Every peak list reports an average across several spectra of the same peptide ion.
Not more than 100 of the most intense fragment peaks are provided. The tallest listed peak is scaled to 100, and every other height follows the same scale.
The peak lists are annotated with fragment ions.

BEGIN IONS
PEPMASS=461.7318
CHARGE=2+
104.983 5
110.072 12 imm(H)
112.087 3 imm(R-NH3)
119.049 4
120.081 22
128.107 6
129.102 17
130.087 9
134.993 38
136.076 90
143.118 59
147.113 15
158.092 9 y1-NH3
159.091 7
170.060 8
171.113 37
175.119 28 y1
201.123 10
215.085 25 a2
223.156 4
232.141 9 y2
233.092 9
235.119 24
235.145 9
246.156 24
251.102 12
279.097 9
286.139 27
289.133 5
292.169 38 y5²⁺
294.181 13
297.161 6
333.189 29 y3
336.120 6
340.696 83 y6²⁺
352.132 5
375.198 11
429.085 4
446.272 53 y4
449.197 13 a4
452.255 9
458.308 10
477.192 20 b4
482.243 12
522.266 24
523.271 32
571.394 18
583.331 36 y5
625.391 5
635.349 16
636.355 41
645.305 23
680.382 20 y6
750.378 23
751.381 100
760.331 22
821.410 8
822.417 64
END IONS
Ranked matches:
1. C[+39.9949]VPHLTGR - very strong, 99%
PTMs: cyclised carbamidomethylation on C1 | Bond coverage: 6 of 7

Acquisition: This one is from Escherichia coli. Fragmentation | HCD.